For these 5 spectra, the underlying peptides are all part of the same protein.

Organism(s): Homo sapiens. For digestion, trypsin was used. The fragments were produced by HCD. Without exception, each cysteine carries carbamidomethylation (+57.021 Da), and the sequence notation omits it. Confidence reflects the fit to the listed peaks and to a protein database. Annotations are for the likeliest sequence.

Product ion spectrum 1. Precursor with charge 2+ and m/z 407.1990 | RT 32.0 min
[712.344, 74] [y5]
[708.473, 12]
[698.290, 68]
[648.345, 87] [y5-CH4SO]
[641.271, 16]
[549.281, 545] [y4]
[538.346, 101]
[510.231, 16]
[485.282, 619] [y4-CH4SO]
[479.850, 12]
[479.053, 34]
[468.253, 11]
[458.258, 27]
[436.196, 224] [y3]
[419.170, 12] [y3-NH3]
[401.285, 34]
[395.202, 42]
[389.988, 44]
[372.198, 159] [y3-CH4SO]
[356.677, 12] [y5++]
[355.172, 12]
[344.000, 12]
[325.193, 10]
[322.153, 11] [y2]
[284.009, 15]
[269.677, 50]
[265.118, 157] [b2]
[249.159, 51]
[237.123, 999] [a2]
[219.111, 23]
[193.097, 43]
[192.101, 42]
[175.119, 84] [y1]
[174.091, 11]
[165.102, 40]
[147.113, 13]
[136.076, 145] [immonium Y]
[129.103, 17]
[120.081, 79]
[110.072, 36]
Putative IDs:
- TYINM[Oxidation]R: high, 99%

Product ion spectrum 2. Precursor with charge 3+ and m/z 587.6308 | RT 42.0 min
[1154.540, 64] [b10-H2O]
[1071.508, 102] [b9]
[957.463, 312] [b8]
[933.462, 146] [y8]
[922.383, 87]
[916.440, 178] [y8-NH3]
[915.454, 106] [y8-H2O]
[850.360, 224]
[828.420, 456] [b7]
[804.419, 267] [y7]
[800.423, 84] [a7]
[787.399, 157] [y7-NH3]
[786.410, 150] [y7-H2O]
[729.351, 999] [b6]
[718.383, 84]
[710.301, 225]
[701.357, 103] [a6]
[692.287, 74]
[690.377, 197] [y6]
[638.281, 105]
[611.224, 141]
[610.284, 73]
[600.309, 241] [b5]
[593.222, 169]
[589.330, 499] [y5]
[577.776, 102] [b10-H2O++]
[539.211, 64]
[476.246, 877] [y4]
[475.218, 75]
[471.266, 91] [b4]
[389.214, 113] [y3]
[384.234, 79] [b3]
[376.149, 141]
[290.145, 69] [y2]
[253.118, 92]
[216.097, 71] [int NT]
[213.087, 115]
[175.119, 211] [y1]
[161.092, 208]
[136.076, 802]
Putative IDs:
- RNLSEEVENTISVDR: high, 99%

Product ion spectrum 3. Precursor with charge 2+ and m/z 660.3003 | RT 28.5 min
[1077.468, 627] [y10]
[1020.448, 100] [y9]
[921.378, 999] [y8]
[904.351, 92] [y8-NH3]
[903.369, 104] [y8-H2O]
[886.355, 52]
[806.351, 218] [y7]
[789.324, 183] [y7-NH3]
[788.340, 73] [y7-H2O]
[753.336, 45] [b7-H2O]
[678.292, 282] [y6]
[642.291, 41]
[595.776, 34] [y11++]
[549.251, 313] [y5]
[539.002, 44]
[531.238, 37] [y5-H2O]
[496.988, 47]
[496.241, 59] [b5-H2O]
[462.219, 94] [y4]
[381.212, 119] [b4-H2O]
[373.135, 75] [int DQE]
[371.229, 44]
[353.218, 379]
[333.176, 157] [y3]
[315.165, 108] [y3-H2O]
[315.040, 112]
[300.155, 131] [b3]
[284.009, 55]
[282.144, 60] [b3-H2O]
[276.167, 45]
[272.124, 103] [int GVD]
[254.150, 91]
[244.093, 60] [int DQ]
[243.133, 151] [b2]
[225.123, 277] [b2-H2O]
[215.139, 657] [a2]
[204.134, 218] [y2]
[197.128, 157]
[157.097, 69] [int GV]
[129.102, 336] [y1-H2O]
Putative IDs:
- ELGVDQESEEGK: high, 99%

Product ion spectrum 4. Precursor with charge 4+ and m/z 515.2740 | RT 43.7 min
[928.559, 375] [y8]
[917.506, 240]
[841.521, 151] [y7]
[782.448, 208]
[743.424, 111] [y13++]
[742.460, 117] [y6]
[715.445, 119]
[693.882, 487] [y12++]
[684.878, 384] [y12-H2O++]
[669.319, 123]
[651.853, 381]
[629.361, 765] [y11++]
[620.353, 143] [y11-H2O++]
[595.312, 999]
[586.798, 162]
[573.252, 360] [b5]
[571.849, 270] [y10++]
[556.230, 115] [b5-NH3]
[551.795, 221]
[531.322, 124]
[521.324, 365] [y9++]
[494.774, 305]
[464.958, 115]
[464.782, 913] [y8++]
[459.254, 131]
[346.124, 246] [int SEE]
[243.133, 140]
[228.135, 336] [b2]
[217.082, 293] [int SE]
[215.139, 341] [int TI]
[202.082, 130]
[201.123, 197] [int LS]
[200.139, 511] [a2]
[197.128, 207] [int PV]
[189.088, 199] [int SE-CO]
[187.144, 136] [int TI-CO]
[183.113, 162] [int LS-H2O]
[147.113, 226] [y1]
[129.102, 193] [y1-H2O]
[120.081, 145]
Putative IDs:
- NLSEEVEN[Deamidated]TISVDRPVKK: high, 99%

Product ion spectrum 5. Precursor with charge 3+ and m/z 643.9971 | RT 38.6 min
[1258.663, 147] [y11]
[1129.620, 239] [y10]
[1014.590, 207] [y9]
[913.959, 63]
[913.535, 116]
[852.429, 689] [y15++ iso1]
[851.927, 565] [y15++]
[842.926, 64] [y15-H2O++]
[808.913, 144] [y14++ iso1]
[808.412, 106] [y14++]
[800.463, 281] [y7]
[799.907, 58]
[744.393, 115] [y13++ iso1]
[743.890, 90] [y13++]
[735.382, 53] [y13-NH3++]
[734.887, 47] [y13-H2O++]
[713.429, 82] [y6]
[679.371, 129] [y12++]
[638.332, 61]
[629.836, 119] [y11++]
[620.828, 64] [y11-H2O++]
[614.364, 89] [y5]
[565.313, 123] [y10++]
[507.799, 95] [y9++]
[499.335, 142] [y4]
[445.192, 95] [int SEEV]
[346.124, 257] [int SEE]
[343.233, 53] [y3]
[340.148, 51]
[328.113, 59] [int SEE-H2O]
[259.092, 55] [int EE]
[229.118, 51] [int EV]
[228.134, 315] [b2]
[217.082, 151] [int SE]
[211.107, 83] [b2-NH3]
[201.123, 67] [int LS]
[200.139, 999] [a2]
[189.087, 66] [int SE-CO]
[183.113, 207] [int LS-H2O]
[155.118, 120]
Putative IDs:
- NLSEEVEN[Deamidated]TISVDRPVK: high, 99%

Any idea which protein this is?
Calpain-3 (CAPN3, P20807).

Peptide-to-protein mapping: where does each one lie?
TYINMR (536-541), RNLSEEVENTISVDR (578-592), NLSEEVENTISVDRPVK (579-595), NLSEEVENTISVDRPVKK (579-596), ELGVDQESEEGK (614-625).

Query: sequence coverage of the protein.
They cover 37 of 821 residues (5%).